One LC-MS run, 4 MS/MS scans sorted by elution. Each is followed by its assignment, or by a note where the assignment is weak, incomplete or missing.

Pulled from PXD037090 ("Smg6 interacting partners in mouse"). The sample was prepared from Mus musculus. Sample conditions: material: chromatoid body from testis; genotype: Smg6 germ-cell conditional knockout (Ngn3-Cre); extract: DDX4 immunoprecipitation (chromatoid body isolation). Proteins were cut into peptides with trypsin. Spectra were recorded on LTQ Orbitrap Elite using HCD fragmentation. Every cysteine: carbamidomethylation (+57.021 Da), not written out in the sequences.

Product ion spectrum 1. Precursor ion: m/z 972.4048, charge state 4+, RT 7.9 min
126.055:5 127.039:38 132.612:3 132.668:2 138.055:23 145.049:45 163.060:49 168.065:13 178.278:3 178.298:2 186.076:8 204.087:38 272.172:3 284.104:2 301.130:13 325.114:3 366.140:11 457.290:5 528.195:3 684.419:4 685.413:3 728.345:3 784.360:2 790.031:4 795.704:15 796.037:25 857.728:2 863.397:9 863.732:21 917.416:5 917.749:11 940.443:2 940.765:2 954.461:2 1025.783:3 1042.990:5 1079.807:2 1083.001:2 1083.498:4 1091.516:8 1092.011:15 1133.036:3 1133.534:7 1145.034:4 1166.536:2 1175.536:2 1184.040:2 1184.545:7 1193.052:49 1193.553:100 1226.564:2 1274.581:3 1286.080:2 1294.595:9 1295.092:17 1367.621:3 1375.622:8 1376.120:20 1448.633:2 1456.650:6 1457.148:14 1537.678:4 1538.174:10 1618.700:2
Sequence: YHSQTYGN[+1702.5813]GSKCDLNGKPR as its M+2 isotope, 90%
Modified residues: an N-glycan of composition HexNAc2Hex8 on N8; Bonds covered: 4 of 18; Measured neutral mass: 3885.590 Da (M+2 peak)
Peaks accounted for: Y1^2+ isotope (1193.55); Y1^2+ (1193.05); HexNAc oxonium (204.09); Y1^3+ isotope (796.04); HexNAc fragment oxonium (138.06); Y2^3+ isotope (863.73); Y3^2+ isotope (1376.12); Y2^2+ isotope (1295.09); Y0^2+ isotope (1092.01); Y1^3+ (795.70); Y4^2+ isotope (1457.15); HexNAc-2H2O oxonium (168.07); b2 (301.13); HexHexNAc oxonium (366.14); Y3^3+ isotope (917.75); Y5^2+ isotope (1538.17); Y2^2+ (1294.60); Y2^3+ (863.40); HexNAc-H2O oxonium (186.08); Y0^2+ (1091.52); Y3^2+ (1375.62); Y4^2+ (1456.65); Y3^3+ (917.42); y4 (457.29); Y5^2+ (1537.68); y6 (684.42); Hex2HexNAc oxonium (528.20); y2 (272.17)

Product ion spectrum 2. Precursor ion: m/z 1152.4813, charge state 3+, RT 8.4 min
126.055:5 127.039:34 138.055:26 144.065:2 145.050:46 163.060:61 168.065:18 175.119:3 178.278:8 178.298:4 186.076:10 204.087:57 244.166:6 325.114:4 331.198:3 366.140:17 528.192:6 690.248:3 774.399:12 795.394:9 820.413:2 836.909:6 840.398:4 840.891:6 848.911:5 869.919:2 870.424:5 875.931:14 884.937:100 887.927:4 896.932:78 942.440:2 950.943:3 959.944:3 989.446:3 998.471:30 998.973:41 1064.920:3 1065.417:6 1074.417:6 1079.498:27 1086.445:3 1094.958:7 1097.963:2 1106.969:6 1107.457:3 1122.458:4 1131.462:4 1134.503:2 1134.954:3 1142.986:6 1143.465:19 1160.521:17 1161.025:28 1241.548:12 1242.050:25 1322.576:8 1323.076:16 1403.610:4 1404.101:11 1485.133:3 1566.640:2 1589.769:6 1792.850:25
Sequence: unassigned
Measured neutral mass: 3454.422 Da

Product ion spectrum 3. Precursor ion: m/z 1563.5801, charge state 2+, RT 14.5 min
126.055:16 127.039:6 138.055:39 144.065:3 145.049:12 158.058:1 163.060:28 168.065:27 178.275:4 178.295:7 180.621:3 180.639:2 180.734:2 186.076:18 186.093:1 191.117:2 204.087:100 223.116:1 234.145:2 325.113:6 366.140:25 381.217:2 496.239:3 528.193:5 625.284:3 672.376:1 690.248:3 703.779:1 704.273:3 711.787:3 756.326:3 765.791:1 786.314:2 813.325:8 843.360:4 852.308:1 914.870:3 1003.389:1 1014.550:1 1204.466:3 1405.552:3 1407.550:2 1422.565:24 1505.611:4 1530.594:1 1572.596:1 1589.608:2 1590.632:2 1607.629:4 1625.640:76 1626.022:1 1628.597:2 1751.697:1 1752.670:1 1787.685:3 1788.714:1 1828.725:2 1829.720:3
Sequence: AFSN[+1702.5813]CSMEDFSK as its M+1 isotope, 90%
Modified residues: an N-glycan of composition HexNAc2Hex8 on N4; Bonds covered: 8 of 11; Measured neutral mass: 3125.146 Da (M+1 peak)
Peaks accounted for: HexNAc oxonium (204.09); Y1 (1625.64); HexNAc fragment oxonium (138.06); HexNAc-2H2O oxonium (168.07); HexHexNAc oxonium (366.14); Y0 (1422.57); HexNAc-H2O oxonium (186.08); Y1^2+ (813.33); Hex2HexNAc oxonium (528.19); y7 (843.36); Y0^2+ (711.79); y5 (625.28); y6 (756.33); Y2^2+ (914.87); HexNAc fragment oxonium (144.07); y4 (496.24); y10 (1204.47); Y2 isotope (1829.72); y3 (381.22); Y2 (1828.73); y2 (234.15); a2 (191.12); y8 (1003.39)

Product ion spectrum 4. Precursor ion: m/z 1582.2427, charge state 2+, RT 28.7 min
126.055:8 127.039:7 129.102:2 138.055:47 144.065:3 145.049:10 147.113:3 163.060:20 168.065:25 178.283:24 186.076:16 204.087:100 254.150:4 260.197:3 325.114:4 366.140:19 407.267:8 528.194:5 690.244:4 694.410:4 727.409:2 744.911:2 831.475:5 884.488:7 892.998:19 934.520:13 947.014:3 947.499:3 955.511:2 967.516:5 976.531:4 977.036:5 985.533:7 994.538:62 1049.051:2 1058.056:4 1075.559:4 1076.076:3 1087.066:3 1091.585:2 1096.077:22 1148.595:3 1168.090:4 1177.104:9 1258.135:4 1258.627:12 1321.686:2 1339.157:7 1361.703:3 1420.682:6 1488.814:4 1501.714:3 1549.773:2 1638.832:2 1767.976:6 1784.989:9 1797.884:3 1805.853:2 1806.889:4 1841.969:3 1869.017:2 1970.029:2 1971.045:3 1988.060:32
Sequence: LSALDNLLN[+1378.4757]HSSIFLK, 90%
Modified residues: an N-glycan of composition HexNAc2Hex6 on N9; Bonds covered: 6 of 15; Measured neutral mass: 3162.471 Da
Peaks accounted for: HexNAc oxonium (204.09); Y1^2+ (994.54); HexNAc fragment oxonium (138.06); Y1 (1988.06); HexNAc-2H2O oxonium (168.07); Y2^2+ (1096.08); Y0^2+ (893.00); HexHexNAc oxonium (366.14); HexNAc-H2O oxonium (186.08); Y4^2+ isotope (1258.63); Y0 (1784.99); Y3^2+ (1177.10); y3 (407.27); Y5^2+ (1339.16); y7 (831.48); Hex2HexNAc oxonium (528.19); Y4^2+ (1258.14); y6 (694.41); b3-H2O (254.15); y2 (260.20); HexNAc fragment oxonium (144.07); b13-NH3 (1361.70); y1 (147.11); b10 (1091.59); b7 (727.41); y1-H2O (129.10)